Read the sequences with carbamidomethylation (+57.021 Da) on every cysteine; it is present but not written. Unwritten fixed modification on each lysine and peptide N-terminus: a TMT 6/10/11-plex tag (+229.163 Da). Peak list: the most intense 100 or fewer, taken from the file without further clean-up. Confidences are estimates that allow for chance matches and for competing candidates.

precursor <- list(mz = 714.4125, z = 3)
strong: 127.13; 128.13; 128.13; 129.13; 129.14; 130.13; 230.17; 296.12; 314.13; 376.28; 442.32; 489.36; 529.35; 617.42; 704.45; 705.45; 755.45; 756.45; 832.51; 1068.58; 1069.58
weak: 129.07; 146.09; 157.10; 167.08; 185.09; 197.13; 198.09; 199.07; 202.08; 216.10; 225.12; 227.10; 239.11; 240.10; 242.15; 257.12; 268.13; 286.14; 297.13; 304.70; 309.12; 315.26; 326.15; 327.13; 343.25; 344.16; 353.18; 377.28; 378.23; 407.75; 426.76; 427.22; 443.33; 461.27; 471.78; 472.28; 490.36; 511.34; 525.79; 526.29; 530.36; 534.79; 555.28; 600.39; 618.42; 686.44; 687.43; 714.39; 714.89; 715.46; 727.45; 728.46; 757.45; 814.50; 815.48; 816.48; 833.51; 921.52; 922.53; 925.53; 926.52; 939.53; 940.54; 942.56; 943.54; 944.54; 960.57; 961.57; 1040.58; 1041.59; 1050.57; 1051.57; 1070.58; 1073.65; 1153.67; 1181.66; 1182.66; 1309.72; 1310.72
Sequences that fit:
#1 IVSPEPSEIQQSQIK (confident)
PTMs: only the fixed ones
Elemental formula: C89[13C]8H163N21[15N]2O30
Theoretical neutral mass: 2140.2145 Da
Precursor mass error: +0.5 ppm
Matched intensity: 90%
Cleavages seen: 12 of 14
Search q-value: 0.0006
Order not fixed by the main ion series: P4-E5, P6-S7
Peak identities:
376.28 y1
489.36 y2
617.42 y3
704.45 y4
832.51 y5
960.57 y6
1073.65 y7
343.25 b1
442.32 b2
529.35 b3
755.45 b5
939.53 b7
1068.58 b8
1181.66 b9
1309.72 b10
600.39 y3-NH3
686.44 y4-H2O
687.43 y4-NH3
814.50 y5-H2O
815.48 y5-NH3
407.75 y5-H2O++
942.56 y6-H2O
943.54 y6-NH3
471.78 y6-H2O++
511.34 b3-H2O
921.52 b7-H2O
1050.57 b8-H2O
315.26 a1
727.45 a5
1040.58 a8
1153.67 a9
157.10 internal SP-CO
167.08 internal SP-H2O
185.09 internal SP
198.09 internal QS-H2O
216.10 internal QS
227.10 internal PE
242.15 internal IQ
257.12 internal QQ
296.12 internal SPE-H2O
314.13 internal SPE
326.15 internal QQS-H2O
344.16 internal QQS
427.22 internal PSEI
555.28 internal PSEIQ
230.17 whole tag
127.13 reporter ion
128.13 reporter ion
128.13 reporter ion
129.13 reporter ion
129.14 reporter ion
130.13 reporter ion
297.13 internal SPE-H2O iso1
377.28 y1 iso1
443.33 b2 iso1
472.28 y6-H2O++ iso1
490.36 y2 iso1
530.36 b3 iso1
618.42 y3 iso1
705.45 y4 iso1
728.46 a5 iso1
756.45 b5 iso1
757.45 b5 iso2
816.48 y5-NH3 iso1
833.51 y5 iso1
922.53 b7-H2O iso1
940.54 b7 iso1
944.54 y6-NH3 iso1
961.57 y6 iso1
1041.59 a8 iso1
1051.57 b8-H2O iso1
1069.58 b8 iso1
1070.58 b8 iso2
1182.66 b9 iso1
1310.72 b10 iso1

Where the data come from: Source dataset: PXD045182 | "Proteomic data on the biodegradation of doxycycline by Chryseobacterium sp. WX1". Taxon: Chryseobacterium sp. P567. A doxycycline-degrading bacterium, Chryseobacterium sp. WX1, was studied to understand the molecular basis of doxycycline degradation. Cells were grown in triplicate in degradation medium with or without doxycycline (50 mg/L) for 24 h, and proteomes were compared by TMT-labelled quantitative proteomics, with the pooled TMT sample fractionated into 14 runs. Cleaved with trypsin. Instrument: Orbitrap Exploris 480 (fragmentation by HCD).